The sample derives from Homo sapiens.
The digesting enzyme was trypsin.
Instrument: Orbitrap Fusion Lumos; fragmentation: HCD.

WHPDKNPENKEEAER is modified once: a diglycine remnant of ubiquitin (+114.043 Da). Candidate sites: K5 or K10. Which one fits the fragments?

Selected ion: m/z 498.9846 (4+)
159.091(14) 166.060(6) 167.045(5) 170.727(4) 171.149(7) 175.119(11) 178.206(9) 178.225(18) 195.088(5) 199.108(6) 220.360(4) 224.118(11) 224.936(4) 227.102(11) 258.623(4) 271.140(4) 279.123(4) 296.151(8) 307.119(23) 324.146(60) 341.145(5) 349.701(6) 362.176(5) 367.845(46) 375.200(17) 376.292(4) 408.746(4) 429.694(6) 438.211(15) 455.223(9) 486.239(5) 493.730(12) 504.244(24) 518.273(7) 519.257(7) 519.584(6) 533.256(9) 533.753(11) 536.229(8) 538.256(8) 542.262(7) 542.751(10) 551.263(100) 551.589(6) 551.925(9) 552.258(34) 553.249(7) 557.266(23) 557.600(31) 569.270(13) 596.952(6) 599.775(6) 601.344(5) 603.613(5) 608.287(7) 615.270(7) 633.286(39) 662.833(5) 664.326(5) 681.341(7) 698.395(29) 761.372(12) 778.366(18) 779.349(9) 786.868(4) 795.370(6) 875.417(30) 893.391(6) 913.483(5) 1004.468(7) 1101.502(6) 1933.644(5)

The location is K5: WHPDK(gg)NPENKEEAER. A fit to y9+++ at 367.845, y9++ at 551.263 and y6 at 761.372 is obtained with K5 and not with K10.

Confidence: confident
Annotated peaks:
175.119,y1
375.200,y3
504.244,y4
633.286,y5
761.372,y6
875.417,y7
438.211,y7++
1004.468,y8
551.263,y9++
367.845,y9+++
608.287,y10++
786.868,y12++
557.266,y13+++
324.146,b2
536.229,b4
778.366,b5
615.270,y5-H2O
493.730,y8-H2O++
542.262,y9-H2O++
542.751,y9-NH3++
599.775,y10-NH3++
296.151,a2
199.108,internal PE-CO
227.102,internal PE
341.145,internal NPE
455.223,internal PDK(gg)
569.270,internal PDK(gg)N
795.370,internal PDK(gg)NPE
159.091,W immonium
557.600,y13+++ M+1